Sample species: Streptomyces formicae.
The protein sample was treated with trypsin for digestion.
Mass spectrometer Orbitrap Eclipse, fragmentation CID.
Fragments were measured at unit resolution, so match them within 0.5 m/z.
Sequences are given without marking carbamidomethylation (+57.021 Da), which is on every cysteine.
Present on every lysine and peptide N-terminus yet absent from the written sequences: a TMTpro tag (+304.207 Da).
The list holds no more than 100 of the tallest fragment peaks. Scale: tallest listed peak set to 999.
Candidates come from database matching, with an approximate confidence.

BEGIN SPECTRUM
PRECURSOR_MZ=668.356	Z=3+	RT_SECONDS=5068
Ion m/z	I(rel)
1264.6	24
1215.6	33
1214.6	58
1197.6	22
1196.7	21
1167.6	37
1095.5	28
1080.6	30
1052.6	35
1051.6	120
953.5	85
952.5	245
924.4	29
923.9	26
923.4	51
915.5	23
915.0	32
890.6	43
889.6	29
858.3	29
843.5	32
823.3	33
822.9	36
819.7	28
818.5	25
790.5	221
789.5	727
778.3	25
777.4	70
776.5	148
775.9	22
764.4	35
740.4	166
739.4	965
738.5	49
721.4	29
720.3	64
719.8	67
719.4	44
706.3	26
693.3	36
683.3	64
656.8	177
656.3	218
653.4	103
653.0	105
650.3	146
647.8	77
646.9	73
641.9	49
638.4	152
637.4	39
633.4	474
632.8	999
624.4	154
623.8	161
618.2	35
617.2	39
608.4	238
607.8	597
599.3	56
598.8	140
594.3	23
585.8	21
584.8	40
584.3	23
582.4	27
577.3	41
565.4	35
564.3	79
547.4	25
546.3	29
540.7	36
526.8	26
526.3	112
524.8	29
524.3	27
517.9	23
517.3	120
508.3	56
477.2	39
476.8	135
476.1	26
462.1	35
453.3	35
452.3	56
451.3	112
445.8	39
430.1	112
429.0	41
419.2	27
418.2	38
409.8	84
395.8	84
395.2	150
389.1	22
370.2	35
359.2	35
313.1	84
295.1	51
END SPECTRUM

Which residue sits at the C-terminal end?
Arginine, written R.

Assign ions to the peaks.
y3 (359.2), y7++ (395.2), y8++ (476.8), b7-H2O++ (517.3), b7++ (526.3), y5 (577.3), y10++ (584.3), b8-H2O++ (598.8), b8++ (607.8), y11-H2O++ (623.8), y11++ (632.8), b3 (638.4), b9++ (656.3), b4 (739.4), b4 13C (740.4), y7 (789.5), y7 13C (790.5), b5-H2O (818.5), b6 (923.4), y8 (952.5), y8 13C (953.5), b7 (1051.6), b7 13C (1052.6), y9 (1080.6), y10 (1167.6), b8 (1214.6), b8 13C (1215.6), y11 (1264.6)

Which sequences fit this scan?
YGLTPSQYPDFAALR
Conf.: almost certain, 99%
Alternatives: none in contention

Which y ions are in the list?
y3, y5, y7, y8, y9, y10 and y11.